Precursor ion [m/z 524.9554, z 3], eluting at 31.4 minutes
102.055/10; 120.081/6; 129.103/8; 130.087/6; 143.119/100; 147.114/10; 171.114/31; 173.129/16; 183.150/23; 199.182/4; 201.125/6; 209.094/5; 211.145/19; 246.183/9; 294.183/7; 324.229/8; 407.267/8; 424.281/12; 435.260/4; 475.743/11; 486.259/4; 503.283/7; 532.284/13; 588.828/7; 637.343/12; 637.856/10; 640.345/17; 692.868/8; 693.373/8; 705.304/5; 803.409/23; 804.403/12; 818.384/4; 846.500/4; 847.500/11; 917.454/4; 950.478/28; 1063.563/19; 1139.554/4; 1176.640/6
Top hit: GIEPLLFYHQEVK
Confidence in the match: 99%
Mods: none | Precursor error: +6.1 ppm | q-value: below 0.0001 | Neutral mass: 1571.844 Da | Order not shown by the fragments: G1-I2, E3-P4, Q10-E11
Peaks accounted for: 143.119 a2, 171.114 b2, 950.478 y7, 183.150 internal-PL-CO, 803.409 y6, 211.145 internal-PL, 1063.563 y8, 640.345 y5, 532.284 y8++, 475.743 y7++, 102.055 E immonium, 147.114 y1, 246.183 y2, 693.373 y11-H2O++ isotope, 692.868 y11-H2O++, 324.229 internal-PLL, 129.103 y1-H2O, 503.283 y4, 588.828 y9++, 130.087 y1-NH3, 120.081 F immonium, 1176.640 y9, 486.259 y4-NH3

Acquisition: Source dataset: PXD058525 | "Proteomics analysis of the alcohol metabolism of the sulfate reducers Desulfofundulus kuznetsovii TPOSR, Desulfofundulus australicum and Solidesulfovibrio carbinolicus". The peptides come from proteins digested with trypsin. Mass spectrometer Orbitrap Exploris 480, fragmentation HCD.